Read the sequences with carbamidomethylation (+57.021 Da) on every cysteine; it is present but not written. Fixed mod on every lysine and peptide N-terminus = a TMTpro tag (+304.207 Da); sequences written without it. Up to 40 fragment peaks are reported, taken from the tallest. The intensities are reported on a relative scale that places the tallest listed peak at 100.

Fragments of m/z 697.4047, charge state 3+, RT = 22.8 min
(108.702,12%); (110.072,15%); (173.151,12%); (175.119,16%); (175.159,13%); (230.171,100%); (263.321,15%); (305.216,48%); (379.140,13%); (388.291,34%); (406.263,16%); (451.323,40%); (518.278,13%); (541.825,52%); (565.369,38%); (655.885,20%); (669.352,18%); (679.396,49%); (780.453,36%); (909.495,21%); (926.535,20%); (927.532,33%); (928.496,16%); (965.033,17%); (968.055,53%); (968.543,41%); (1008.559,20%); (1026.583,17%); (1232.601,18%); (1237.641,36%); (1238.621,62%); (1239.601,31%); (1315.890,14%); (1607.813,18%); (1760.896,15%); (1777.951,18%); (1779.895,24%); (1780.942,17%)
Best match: TKEDVESQNK
Est. probability: 99%
Monoisotopic mass: 2089.1837 Da | Mass error: +4.1 ppm | Explained intensity: 28% | Neutral mass: 2089.192 Da
Ions assigned:
305.216 → cleaved tag
406.263 → b1
451.323 → y1
541.825 → b4(2+)
565.369 → y2
655.885 → b6(2+)
780.453 → y4
909.495 → y5
1008.559 → y6

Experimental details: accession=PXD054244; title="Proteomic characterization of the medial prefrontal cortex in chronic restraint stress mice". The material is from Mus musculus. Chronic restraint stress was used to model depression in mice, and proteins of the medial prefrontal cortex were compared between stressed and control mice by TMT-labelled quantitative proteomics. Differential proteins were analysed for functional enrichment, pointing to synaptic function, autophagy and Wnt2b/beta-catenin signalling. Experimental condition: material: medial prefrontal cortex. The peptides come from proteins digested with trypsin. Tandem mass spectra were obtained on Orbitrap Fusion Lumos.